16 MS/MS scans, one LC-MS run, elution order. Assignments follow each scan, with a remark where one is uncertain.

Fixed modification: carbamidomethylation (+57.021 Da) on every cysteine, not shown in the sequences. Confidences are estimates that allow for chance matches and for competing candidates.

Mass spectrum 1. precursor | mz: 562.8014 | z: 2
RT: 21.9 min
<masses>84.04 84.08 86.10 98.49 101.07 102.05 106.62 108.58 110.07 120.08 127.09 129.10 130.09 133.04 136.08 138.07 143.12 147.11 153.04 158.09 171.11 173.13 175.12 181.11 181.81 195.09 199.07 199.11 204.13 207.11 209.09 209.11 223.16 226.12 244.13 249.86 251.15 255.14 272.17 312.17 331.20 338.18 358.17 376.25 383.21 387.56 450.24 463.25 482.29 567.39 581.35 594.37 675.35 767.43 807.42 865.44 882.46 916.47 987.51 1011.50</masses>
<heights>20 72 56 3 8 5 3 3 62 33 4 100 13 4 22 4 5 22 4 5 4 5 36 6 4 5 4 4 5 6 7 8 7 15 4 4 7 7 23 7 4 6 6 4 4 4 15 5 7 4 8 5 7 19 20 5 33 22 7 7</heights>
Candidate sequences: {"NKDWVVHAR": "95%"}
PTMs: none | Formula: C50H77N17O13 | Precursor error: -0.4 ppm
Fragment annotation: K-NH3 immonium at 84.08 | H immonium at 110.07 | y1 at 175.12 | y7 at 882.46 | y6 at 767.43 | b2-NH3 at 226.12 | y5 at 581.35 | y4 at 482.29 | b3 at 358.17 | y7-NH3 at 865.44 | y1-NH3 at 158.09 | y3 at 383.21

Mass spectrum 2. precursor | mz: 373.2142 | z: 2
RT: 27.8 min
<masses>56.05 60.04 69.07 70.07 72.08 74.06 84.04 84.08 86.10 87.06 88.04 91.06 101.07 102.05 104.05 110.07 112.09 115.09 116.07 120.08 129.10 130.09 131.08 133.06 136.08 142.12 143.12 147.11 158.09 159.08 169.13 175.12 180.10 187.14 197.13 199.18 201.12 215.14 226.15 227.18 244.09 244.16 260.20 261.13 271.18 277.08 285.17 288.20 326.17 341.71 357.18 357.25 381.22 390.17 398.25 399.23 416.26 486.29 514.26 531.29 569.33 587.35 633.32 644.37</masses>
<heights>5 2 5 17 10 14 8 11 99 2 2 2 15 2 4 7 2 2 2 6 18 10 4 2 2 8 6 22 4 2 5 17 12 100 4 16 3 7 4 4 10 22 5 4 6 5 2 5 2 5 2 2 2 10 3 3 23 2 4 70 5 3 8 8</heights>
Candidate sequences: {"TGNVINK": "40%", "TGTPGKGK": "15%", "TKNSAPK": "5%"}
Fragment annotation for the leading candidate: L/I immonium at 86.10 | y1 at 147.11 | y1-H2O at 129.10 | a1 at 74.06 | K-NH3 immonium at 84.08 | V immonium at 72.08 | y1-NH3 at 130.09 | y6 at 644.37 | a2 at 131.08 | y5 at 587.35 | b2 at 159.08 | N immonium at 87.06

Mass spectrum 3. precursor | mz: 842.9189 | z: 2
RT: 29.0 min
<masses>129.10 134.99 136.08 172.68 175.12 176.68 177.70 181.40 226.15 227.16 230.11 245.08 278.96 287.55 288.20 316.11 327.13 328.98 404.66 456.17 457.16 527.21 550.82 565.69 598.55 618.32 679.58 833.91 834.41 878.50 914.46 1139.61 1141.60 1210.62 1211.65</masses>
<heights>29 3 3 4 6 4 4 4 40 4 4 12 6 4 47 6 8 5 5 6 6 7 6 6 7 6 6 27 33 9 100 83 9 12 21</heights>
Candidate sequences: {"QTDEAPKPAQSQDLR selected as M+1": "90%"}
PTMs: none | Formula: C69H114N22O27
Fragment annotation: y8 at 914.46 | y10 at 1139.61 | y2 at 288.20 | int PK at 226.15 | precursor-NH3 2+ iso1 at 834.41 | precursor-NH3 2+ at 833.91 | int DE at 245.08 | b3-H2O at 327.13 | b5-H2O at 527.21 | b4-NH3 at 457.16 | y5 at 618.32 | int DEA at 316.11 | y1 at 175.12 | b4-H2O at 456.17 | b2 at 230.11

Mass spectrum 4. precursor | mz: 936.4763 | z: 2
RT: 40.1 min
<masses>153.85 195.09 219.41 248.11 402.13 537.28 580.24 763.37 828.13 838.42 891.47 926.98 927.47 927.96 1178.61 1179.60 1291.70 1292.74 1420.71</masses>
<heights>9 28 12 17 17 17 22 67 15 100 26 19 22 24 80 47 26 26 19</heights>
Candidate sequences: none found

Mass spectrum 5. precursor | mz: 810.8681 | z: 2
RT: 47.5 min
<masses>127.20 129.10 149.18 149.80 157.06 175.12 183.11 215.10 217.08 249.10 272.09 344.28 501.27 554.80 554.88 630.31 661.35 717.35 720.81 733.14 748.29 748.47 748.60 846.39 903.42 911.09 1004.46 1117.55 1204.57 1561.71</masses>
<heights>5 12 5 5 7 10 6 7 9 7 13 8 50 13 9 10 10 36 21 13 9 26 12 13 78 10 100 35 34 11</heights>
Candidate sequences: {"KKDEEESPNCQTR": "80%"}
Fragment annotation: b4 at 501.27 | b7 at 846.39 | b5 at 630.31 | y1 at 175.12

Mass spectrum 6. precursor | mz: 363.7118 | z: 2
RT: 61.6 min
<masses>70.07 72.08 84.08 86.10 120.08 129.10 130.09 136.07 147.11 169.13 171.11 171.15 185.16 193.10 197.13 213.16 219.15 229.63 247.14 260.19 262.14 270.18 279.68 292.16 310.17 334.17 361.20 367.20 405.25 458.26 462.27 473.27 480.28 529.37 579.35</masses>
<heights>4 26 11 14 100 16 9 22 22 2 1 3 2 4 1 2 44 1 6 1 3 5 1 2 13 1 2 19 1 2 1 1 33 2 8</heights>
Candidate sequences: no peptide assigned

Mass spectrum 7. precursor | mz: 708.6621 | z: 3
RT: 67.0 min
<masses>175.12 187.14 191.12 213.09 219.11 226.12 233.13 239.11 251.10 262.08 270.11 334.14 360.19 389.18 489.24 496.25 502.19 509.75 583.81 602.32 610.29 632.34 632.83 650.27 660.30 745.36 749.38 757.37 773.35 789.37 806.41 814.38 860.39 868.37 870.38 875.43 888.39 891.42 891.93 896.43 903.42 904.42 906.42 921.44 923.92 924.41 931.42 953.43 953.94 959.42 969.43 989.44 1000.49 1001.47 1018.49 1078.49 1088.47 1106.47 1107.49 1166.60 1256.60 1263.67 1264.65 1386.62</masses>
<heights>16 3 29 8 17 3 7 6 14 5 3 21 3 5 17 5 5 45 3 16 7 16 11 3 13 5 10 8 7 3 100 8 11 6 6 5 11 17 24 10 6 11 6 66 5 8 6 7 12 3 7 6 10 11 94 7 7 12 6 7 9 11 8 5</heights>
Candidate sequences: no confident match

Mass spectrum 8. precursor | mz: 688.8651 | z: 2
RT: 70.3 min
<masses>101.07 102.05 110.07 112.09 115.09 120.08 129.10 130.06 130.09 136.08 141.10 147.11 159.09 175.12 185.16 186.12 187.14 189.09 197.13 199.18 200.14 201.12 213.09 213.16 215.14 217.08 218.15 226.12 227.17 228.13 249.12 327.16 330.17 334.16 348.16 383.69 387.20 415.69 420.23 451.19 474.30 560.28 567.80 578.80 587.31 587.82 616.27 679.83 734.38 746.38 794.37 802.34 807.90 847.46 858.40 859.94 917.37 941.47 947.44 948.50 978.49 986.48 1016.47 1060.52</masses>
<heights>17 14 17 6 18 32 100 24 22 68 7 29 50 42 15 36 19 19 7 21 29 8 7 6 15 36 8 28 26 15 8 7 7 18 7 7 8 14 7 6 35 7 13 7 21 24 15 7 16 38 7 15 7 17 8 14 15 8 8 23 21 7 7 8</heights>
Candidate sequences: not identified

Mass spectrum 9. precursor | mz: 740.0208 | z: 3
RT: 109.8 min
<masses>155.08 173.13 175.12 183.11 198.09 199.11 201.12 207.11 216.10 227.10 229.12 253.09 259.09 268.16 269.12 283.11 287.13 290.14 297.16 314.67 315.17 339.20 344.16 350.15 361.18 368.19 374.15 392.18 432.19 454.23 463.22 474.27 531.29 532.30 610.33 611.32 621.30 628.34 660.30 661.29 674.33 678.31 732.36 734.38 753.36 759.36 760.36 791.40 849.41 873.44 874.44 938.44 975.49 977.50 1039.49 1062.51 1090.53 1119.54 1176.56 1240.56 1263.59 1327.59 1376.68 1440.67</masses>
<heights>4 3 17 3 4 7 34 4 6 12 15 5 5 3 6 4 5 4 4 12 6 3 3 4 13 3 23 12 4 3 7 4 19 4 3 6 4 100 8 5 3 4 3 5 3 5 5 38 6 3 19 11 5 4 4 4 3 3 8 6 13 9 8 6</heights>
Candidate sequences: not identified
Some peaks fit a peptide that may have been co-isolated: SAPHDLIDKINDGELEVPEE [z=3] - y3 at 374.15 | b6 at 621.30 | b7 at 734.38 | b8 at 849.41 | b9 at 977.50 | b13 at 1376.68

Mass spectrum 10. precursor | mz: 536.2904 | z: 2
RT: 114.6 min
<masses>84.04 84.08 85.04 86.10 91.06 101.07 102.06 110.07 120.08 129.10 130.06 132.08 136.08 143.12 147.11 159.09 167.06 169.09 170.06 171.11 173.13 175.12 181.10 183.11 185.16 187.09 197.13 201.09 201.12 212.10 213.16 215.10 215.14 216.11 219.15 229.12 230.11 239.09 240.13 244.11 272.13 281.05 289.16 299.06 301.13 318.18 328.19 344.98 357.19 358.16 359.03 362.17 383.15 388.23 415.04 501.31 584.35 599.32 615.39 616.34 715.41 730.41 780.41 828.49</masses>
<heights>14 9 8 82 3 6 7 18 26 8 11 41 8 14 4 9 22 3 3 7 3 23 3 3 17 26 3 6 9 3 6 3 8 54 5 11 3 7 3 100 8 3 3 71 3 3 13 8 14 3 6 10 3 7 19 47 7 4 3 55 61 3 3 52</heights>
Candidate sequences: {"IDVNELVNR": "65%"}
Fragment annotation: L/I immonium at 86.10 | y4 at 501.31 | y1 at 175.12 | E-H2O immonium at 84.04 | b3 at 328.19 | b2 at 229.12 | a2 at 201.12 | y2-NH3 at 272.13 | E immonium at 102.06 | y3 at 388.23 | y2 at 289.16

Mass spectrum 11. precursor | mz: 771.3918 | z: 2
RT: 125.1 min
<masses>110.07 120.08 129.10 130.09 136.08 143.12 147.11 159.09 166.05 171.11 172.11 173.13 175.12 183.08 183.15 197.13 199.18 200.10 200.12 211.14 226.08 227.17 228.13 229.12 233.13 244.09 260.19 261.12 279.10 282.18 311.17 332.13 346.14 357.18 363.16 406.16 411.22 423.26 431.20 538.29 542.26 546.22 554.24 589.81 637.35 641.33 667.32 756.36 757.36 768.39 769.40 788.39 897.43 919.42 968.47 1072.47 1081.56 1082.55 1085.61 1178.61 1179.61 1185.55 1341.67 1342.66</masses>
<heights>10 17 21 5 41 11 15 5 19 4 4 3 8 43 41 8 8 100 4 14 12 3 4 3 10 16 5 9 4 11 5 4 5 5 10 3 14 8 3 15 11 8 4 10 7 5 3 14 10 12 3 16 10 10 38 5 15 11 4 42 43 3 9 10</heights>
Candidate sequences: unidentified

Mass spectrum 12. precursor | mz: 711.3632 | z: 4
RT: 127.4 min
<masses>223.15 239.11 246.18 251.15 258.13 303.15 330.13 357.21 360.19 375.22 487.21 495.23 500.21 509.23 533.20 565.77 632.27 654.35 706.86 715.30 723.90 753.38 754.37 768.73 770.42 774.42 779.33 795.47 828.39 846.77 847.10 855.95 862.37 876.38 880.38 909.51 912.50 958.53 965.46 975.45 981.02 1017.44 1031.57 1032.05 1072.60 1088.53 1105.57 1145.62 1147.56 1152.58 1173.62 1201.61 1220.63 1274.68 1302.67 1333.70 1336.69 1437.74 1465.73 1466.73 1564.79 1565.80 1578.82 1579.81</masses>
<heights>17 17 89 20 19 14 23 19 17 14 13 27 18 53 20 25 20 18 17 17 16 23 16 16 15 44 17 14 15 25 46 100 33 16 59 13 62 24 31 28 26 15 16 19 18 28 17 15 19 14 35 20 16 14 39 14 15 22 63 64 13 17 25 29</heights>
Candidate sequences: no confident match

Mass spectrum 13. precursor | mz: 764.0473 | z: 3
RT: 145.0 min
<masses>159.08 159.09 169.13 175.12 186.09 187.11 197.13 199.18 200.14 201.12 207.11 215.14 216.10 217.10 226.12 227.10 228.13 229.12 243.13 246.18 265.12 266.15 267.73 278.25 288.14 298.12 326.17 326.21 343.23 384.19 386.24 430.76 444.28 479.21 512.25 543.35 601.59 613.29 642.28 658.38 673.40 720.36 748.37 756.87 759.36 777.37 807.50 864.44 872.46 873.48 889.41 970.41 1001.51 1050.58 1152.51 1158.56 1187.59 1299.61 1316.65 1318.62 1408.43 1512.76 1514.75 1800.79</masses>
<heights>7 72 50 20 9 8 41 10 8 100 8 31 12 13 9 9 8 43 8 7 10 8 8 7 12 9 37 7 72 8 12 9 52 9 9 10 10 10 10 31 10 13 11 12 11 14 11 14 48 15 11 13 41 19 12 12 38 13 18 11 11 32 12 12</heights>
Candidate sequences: no confident match

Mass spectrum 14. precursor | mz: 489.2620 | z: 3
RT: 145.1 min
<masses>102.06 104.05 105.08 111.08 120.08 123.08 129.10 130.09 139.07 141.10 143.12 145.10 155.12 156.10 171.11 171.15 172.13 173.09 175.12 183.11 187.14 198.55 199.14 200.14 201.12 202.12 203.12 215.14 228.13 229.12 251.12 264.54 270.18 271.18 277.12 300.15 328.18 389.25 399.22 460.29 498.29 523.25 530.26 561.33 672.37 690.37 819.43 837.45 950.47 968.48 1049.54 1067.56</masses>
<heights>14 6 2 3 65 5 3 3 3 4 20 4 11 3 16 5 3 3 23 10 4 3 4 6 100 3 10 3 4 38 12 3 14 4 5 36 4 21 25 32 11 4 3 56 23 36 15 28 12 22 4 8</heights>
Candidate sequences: unidentified

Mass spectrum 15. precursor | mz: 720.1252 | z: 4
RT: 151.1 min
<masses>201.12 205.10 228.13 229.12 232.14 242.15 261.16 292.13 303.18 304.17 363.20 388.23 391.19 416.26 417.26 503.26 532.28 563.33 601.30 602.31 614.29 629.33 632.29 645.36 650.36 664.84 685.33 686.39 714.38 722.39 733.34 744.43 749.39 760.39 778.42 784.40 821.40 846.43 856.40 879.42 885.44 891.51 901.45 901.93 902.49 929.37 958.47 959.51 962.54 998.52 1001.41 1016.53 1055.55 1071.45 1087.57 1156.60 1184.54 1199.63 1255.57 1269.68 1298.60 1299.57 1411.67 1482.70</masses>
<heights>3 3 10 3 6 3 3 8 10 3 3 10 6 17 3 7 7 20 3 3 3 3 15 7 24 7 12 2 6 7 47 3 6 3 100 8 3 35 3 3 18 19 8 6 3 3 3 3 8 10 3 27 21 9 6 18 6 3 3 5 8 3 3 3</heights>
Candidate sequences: {"VAGYLNLAADAAHNFTDGLAIGASFLAGR selected as M+1": "90%"}
PTMs: none | Formula: C129H198N36O39
Fragment annotation: y8 at 778.42 | y6 at 650.36 | y5 at 563.33 | y9 at 891.51 | y4 at 416.26 | y3 at 303.18 | b3 at 228.13 | y10 at 962.54 | int AGY at 292.13 | y2 at 232.14 | b7-NH3 at 714.38 | b4 at 391.19 | a4 at 363.20 | int GLA at 242.15 | b6-NH3 at 601.30

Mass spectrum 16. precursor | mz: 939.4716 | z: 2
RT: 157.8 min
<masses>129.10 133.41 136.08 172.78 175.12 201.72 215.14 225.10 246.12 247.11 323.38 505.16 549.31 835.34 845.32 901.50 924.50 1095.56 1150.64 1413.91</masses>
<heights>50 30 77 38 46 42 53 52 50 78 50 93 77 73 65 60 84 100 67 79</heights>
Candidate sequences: no reliable match

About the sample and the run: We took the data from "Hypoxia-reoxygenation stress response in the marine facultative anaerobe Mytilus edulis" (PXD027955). The biological source of the sample is Mytilus edulis. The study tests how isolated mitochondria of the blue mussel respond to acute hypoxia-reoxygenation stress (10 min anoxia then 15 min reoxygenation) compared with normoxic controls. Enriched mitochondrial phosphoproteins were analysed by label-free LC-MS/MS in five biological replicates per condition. Digestive gland mitochondria; Pro-Q Diamond phosphoprotein enrichment; short SDS-PAGE, in-gel reduction, alkylation, trypsin digestion, StageTip cleanup; nano-LC reversed phase ESI-MS/MS on Q Exactive Plus, label-free. Experimental condition: material: digestive gland mitochondria; extract: phosphoprotein enrichment; treatment: normoxic control. The protease used was trypsin.